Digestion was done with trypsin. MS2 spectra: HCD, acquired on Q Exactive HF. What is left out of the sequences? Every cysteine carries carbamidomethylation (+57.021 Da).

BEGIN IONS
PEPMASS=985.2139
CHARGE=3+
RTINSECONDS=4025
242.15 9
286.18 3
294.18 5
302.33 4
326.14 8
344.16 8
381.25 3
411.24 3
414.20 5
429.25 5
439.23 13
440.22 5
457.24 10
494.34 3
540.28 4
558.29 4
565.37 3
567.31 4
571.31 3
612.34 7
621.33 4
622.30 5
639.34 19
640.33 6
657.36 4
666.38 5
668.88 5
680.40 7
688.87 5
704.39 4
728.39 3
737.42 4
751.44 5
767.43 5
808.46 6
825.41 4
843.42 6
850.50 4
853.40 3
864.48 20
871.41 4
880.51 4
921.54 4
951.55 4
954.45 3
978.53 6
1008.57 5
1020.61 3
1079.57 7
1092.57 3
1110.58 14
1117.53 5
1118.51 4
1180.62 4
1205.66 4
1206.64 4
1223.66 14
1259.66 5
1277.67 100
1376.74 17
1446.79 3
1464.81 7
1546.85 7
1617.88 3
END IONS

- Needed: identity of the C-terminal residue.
  Lysine (K).

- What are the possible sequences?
    AGNTITVADPLGILAGIVPTTNPTSTAIFK (prob. 99%)

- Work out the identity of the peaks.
  int(LAG) 242.15
int(TAI) 286.18
y2 294.18
b4-H2O 326.14
b4 344.16
int(PLGI) 381.25
int(PTTN) 414.20
a5 429.25
b5-H2O 439.23
b5-NH3 440.22
b5 457.24
int(PLGIL) 494.34
b6-H2O 540.28
b6 558.29
int(PLGILA) 565.37
int(PTSTAI) 571.31
y12^2 639.34
b7-NH3 640.33
b7 657.36
y6 666.38
y13^2 688.87
b8 728.39
y7 767.43
b9-H2O 825.41
b9 843.42
y8 864.48
y9 978.53
y10 1079.57
b12-H2O 1092.57
b12 1110.58
y11 1180.62
b13-H2O 1205.66
b13-NH3 1206.64
b13 1223.66
y12-H2O 1259.66
y12 1277.67
y13 1376.74
b16-H2O 1446.79
b16 1464.81
y15 1546.85
y16 1617.88